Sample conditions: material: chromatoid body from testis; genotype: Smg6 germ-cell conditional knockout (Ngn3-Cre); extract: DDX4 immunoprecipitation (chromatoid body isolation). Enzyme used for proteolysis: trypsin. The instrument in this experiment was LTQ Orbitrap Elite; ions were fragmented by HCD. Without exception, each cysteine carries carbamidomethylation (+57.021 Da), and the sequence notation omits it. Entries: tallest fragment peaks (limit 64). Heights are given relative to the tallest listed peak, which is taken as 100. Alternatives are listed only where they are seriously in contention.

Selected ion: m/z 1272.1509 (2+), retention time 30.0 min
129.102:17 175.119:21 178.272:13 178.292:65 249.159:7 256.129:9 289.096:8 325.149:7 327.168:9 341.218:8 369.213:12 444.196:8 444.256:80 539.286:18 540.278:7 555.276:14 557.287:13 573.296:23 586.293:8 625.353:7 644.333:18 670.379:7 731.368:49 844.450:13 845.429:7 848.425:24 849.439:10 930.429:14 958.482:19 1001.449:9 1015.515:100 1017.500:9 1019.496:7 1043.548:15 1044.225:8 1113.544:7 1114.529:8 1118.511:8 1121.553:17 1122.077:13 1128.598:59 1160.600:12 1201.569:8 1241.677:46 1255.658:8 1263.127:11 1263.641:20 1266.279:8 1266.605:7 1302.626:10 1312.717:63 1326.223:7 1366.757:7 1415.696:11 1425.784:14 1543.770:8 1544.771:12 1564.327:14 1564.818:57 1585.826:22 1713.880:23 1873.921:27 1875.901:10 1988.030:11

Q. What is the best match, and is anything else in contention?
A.
#1 ITSPSALCQCIALLGNISAEPTAR: 0.99

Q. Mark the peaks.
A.
y1 175.119
int PSA 256.129
int CQ 289.096
int PSAL 369.213
y4 444.256
b6-H2O 539.286
b6 557.287
y5 573.296
y6 644.333
b7 670.379
y7 731.368
y8 844.450
b9 958.482
y10 1015.515
b10 1118.511
y21++ 1121.553
y11 1128.598
y12 1241.677
prec-H2O++ 1263.127
prec-NH3++ 1263.641
b12 1302.626
y13 1312.717
b13 1415.696
y14 1425.784
b15 1585.826
y16 1713.880
y17 1873.921

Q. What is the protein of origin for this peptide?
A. Tetratricopeptide repeat protein 12 (Ttc12, Q8BW49), residues 441 to 464.

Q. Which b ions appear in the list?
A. b6, b7, b9, b10, b12, b13 and b15.

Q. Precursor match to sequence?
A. Against the calculated m/z of 1272.1514, the error is -0.4 ppm.

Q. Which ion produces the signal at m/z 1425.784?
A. The ion y14 gives the peak at m/z 1425.784; it corresponds to the last 14 residues (IALLGNISAEPTAR), charge 1+.